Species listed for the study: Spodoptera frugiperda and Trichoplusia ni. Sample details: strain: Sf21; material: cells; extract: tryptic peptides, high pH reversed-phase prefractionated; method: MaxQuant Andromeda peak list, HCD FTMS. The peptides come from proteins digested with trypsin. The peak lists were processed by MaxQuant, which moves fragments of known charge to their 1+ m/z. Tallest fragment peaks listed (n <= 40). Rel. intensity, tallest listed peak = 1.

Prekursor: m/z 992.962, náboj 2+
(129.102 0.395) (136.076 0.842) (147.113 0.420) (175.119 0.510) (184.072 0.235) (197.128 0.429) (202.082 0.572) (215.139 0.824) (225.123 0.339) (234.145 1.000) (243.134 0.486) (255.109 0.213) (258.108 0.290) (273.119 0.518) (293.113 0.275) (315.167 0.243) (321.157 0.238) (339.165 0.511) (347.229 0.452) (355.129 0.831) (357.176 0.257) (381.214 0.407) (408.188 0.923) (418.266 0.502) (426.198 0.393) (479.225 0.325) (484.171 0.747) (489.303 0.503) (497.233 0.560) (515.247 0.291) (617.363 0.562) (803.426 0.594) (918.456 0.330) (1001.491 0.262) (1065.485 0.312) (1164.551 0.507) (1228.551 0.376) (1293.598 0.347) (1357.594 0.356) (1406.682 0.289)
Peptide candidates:
1. EINSALEYM(ox)DGEGAAALSK [99%]
Modified residues: oxidation on M9; Molecular formula: C83H133N21O33S; Monoisotopic mass: 1983.9095 Da; Bonds covered: 14 of 18; Neutral mass: 1983.909 Da; Order not shown by the fragments: E1-I2, S4-A5, G11-E12, G13-A14
Peak annotations: 129.102 y_1-18 | 136.076 imm. Y | 147.113 y_1 | 184.072 int(NS-18) | 202.082 int(NS) | 215.139 a_2 | 225.123 b_2-18 | 234.145 y_2 | 243.134 b_2 | 255.109 int(NSA-18) | 258.108 int(EGA) | 273.119 int(NSA) | 293.113 int(EY) | 315.167 int(INS) | 339.165 b_3-18 | 347.229 y_3 | 357.176 b_3 | 418.266 y_4 | 426.198 b_4-18 | 489.303 y_5 | 497.233 b_5-18 | 515.247 b_5 | 617.363 y_7 | 803.426 y_9 | 918.456 y_10 | 1001.491 y_11-64 | 1065.485 y_11 | 1164.551 y_12-64 | 1228.551 y_12 | 1293.598 y_13-64 | 1357.594 y_13 | 1406.682 y_14-64